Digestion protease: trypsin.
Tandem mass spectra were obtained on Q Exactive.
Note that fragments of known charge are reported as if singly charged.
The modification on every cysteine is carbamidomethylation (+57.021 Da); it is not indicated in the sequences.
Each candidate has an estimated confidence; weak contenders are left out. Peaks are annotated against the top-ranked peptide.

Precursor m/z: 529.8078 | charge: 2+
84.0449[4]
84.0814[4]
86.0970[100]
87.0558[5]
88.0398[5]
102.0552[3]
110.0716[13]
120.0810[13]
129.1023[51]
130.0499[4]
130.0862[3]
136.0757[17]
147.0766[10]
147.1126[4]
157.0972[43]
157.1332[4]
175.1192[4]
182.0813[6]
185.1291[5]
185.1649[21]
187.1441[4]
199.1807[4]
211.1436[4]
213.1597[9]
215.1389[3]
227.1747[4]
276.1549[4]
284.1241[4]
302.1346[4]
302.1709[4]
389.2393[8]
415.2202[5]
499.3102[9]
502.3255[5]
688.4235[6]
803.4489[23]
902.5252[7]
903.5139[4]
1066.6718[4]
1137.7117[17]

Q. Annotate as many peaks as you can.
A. y1 +K 147.1126 | y2 +E 276.1549 | y3 +L 389.2393 | y4 +L 502.3255 | y6 +SV 688.4235 | y7 +D 803.4489 | y8 +V 902.5252 | b1 +(+43.01)-L 157.0972 | y1-NH3 130.0862 | a1 129.1023 | internal-VL-CO 185.1649 | internal-LL-CO 199.1807 | internal-VL 213.1597 | internal-LL 227.1747 | internal-VDS-H2O 284.1241 | internal-VDS 302.1346 | internal-DSVL 415.2202 | Imm-E-H2O 84.0449 | Imm-K-NH3 84.0814 | Imm-L/I 86.0970 | Imm-D 88.0398 | Imm-E 102.0552

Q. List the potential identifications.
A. (+43.01)-LVDSVLLEK
Match probability: 90%
Also possible: none close

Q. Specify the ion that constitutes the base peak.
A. The peak at m/z 86.0970 is the ion Imm-L/I, which here means the immonium ion of leucine or isoleucine.

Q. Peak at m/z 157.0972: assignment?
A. m/z 157.0972 corresponds to b1, i.e. the first residue (L), charge 1+.